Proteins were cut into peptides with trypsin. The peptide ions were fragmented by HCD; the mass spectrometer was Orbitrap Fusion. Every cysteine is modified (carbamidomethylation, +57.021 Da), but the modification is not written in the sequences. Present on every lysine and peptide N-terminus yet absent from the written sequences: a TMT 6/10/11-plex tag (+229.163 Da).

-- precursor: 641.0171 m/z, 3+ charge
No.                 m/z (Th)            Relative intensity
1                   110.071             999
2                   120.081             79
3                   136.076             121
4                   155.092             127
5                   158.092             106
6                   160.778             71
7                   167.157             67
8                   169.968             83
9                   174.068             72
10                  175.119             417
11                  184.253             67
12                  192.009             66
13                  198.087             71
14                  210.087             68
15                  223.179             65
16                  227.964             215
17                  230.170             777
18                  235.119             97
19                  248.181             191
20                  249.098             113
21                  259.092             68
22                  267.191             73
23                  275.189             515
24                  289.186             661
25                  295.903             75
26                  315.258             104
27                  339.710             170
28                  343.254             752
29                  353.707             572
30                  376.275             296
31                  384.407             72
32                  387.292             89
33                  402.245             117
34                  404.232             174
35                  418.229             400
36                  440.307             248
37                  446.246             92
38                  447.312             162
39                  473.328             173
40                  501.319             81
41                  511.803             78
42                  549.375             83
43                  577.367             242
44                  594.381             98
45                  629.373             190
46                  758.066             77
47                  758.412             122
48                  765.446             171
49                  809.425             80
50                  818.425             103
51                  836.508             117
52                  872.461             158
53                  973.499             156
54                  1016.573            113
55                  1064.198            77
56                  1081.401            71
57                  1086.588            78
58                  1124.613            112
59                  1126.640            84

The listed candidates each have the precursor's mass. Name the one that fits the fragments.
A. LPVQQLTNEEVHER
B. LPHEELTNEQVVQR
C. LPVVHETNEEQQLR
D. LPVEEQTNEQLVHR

Candidate B: LPHEELTNEQVVQR. The b and y ion matches total 3 for A, 14 for B, 3 for C and 3 for D.

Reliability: 99%
Peak identities:
* 110.071 = Imm-H
* 230.170 = cleaved tag
* 343.254 = b1
* 289.186 = b3++
* 353.707 = b4++
* 175.119 = y1
* 418.229 = b5++
* 440.307 = b2
* 577.367 = b3
* 629.373 = y5
* 872.461 = y7
* 973.499 = y8
* 758.412 = y6
* 402.245 = y3
* 158.092 = y1-NH3
* 315.258 = a1
* 235.119 = int PH
* 549.375 = a3
* 501.319 = y4
* 1086.588 = y9
* 259.092 = int EE